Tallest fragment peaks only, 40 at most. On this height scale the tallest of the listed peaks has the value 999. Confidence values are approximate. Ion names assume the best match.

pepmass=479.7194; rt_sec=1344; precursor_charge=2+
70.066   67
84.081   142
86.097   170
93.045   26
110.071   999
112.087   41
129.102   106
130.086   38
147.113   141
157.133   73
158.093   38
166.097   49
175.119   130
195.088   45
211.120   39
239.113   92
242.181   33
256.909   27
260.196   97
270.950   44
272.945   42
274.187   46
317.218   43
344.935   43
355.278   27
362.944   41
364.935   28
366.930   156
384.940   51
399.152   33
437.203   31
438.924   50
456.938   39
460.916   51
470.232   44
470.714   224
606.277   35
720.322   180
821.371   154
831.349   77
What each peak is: y1 +R (175.119), y4 +MNW (606.277), y5 +N (720.322), y6 +T (821.371), b2 +HT (239.113), y1-NH3 (158.093), a2 (211.120), prec-H2O²⁺ (470.714), imm(H) (110.071), imm(R-NH3) (112.087)
Peptide call: HTNMNWR
Posterior probability: 0.99
PTMs: none | Monoisotopic mass: 957.4239 Da | Intensity explained: 51% | Bonds covered: 4 of 6 | Source protein: Efflux transporter (BATR1942_10820, A0ABN3ZBB0) | Position in protein: 214-220 | Observed mass: 957.424 Da | Order not fixed by the main ion series: M4-W6

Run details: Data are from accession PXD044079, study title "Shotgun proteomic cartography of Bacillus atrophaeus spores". organism=Bacillus atrophaeus ATCC 9372. Shotgun proteomics was used to catalogue the proteome of Bacillus atrophaeus spores, a biological indicator used to test decontamination procedures. Four spore protein samples were analysed. Sample details: strain: ATCC 9372; material: spores; extract: SDS-PAGE single band, trypsin digest. Cleavage enzyme: trypsin. Tandem mass spectra were obtained on Q Exactive HF.